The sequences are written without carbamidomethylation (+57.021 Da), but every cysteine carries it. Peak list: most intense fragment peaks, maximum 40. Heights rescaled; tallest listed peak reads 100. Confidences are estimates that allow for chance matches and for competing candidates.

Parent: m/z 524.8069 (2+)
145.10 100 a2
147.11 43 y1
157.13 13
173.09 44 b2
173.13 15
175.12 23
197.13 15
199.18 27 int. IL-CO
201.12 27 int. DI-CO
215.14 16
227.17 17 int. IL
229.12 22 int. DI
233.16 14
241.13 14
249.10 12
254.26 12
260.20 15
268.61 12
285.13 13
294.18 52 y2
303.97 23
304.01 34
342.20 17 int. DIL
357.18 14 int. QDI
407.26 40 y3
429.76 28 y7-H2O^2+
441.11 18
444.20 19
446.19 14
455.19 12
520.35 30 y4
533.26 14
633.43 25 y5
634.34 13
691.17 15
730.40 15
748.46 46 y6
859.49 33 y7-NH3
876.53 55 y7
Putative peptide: TAQDILLFK
ID confidence: confident
PTMs: none
Molecular formula: C49H81N11O14
Monoisotopic mass: 1047.5964 Da
Precursor mass error: +2.7 ppm
Intensity explained: 64%
Bonds covered: 7 of 8
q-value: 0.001
Protein: Microtubule-associated protein 4 (MAP4, P36225)
Location: 344-352
Species: Bos taurus
Measured neutral mass: 1047.599 Da
Specificity: one end was not made by the enzyme
Order not shown by the fragments: T1-A2

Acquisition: Source species: Bos taurus. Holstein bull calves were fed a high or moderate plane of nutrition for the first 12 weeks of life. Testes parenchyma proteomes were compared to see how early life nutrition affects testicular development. Sample details: material: testes parenchyma. Digestion of the proteins employed trypsin. Peptides were fragmented with HCD and the spectra were recorded on Q Exactive.